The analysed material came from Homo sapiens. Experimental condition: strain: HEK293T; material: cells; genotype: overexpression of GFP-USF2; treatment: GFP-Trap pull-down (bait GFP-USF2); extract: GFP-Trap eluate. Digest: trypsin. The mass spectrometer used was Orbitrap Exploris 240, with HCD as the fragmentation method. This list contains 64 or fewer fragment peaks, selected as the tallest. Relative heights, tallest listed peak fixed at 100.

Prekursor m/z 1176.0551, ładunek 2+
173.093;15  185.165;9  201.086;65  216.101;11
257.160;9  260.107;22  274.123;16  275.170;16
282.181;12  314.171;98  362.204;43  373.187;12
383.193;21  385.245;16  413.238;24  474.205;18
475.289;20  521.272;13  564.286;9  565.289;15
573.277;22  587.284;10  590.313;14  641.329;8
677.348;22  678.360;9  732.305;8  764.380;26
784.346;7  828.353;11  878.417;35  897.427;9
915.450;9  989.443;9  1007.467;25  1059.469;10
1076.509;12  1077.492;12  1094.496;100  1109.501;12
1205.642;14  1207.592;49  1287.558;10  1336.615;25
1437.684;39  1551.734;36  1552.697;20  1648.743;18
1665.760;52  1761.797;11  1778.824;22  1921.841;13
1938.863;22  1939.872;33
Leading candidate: AELVC(+57.02)LNNTEISENSSDLSQK
Match probability: 0.99
PTMs: carbamidomethylation on C5 | Chemical formula: C95H159N27O40S | Precursor mass error: -0.1 ppm | Matched intensity: 77% | Order taken from the database: A1-E2, Q20-K21
Peak identities: a2 (173.093), b2 (201.086), y2-H2O (257.160), int VC(+57.02) (260.107), int C(+57.02)L (274.123), y2 (275.170), b3 (314.171), y3 (362.204), a4 (385.245), b4 (413.238), y4 (475.289), b5 (573.277), y5 (590.313), y6 (677.348), y7 (764.380), y8 (878.417), b8-NH3 (897.427), y9-H2O (989.443), y9 (1007.467), y10 (1094.496), y11 (1207.592), y12 (1336.615), y13 (1437.684), y14 (1551.734), y15-NH3 (1648.743), y15 (1665.760), b16 (1761.797), y16 (1778.824), y17-NH3 (1921.841), y17 (1938.863), y17 M+1 (1939.872)